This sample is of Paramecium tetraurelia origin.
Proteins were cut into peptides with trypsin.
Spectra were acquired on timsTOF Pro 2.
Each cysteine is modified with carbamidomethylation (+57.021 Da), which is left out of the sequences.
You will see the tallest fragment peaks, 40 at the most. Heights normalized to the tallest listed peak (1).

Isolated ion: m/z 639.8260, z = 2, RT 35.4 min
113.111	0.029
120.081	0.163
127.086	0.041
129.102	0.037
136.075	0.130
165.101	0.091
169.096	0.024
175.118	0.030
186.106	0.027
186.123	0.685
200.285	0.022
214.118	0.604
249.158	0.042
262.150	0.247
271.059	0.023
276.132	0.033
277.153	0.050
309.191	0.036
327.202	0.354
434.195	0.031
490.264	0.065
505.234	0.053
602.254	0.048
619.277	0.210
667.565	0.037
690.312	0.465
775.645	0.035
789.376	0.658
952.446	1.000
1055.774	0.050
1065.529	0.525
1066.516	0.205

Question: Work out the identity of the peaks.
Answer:
mz,ion
175.118,y(1) +R
262.150,y(2) +S
434.195,y(4) +GD
505.234,y(5) +A
619.277,y(6) +N
690.312,y(7) +A
789.376,y(8) +V
952.446,y(9) +Y
1065.529,y(10) +L
214.118,b(2) +NV
327.202,b(3) +L
490.264,b(4) +Y
602.254,y(6)-NH3
309.191,b(3)-H2O
186.123,a(2)
249.158,int LY-CO
277.153,int LY
136.075,imm. Y

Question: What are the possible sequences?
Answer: NVLYVANAGDSR
Conf.: near certain, 99%

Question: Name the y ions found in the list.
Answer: y1, y2, y4, y5, y6, y7, y8, y9 and y10.